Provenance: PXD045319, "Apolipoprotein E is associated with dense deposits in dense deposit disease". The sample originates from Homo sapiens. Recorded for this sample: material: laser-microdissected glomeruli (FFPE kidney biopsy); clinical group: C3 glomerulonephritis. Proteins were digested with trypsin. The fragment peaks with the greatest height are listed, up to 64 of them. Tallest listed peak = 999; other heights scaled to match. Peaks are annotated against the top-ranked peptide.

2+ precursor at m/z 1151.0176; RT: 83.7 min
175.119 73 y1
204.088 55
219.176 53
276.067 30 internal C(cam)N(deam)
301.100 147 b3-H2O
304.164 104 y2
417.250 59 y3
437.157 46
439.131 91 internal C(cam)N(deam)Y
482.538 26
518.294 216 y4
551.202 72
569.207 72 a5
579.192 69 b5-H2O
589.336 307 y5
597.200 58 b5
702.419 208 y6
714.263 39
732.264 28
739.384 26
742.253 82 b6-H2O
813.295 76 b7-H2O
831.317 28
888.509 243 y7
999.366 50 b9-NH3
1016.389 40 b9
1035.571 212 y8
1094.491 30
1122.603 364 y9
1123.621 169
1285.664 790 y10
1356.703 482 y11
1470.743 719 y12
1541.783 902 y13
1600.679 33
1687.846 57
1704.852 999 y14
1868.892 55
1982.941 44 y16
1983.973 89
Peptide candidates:
- GTC(cam)N(deam)YYANAYSFWLATIER, probability 80%
Observed mass: 2300.021 Da